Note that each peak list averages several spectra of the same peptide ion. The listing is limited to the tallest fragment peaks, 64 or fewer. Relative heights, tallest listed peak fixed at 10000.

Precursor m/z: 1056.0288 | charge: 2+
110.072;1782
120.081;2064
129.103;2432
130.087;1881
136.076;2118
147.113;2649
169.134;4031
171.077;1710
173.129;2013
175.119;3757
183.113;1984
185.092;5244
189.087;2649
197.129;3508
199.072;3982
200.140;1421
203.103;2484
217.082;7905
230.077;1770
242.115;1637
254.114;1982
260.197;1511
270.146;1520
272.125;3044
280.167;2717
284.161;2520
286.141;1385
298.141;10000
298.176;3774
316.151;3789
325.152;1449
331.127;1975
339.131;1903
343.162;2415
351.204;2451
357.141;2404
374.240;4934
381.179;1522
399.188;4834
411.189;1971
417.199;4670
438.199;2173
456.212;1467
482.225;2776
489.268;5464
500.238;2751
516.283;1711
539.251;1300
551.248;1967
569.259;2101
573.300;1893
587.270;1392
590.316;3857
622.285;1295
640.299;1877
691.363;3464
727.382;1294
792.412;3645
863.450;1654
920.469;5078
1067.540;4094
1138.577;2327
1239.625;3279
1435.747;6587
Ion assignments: 147.113 y1 | 260.197 y2 | 374.240 y3 | 489.268 y4 | 590.316 y5 | 691.363 y6 | 792.412 y7 | 863.450 y8 | 920.469 y9 | 1067.540 y10 | 1138.577 y11 | 1239.625 y12 | 1435.747 y14 | 217.082 b2 | 316.151 b3 | 417.199 b4 | 129.103 y1-H2O | 130.087 y1-NH3 | 199.072 b2-H2O | 298.141 b3-H2O | 399.188 b4-H2O | 500.238 b5-H2O | 587.270 b6-H2O | 189.087 a2 | 169.134 internal PV-CO | 185.092 internal TT-H2O | 197.129 internal PV | 203.103 internal TT | 230.077 internal N(deam)N | 280.167 internal PVT-H2O | 298.176 internal PVT | 331.127 internal TN(deam)N | 343.162 internal N(deam)NI | 516.283 internal PVTAF | 573.300 internal PVTAFG | 120.081 F immonium
Proposed sequence: DTVTTSAPVTAFGATTTN(deam)NIK
Confidence in the match: 0.85
Close rivals: DTVTTSAPVTAFGATTTNN(deam)IK 0.15
Same sequence; the site is what is uncertain.
PTMs: deamidation on N18 | Elemental formula: C90H147N23O35 | Intensity explained: 70% | Stretches of unproven order: D1-T2, T5-A7, P8-V9

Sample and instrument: The biological material was derived from Escherichia coli. Fragmented using HCD.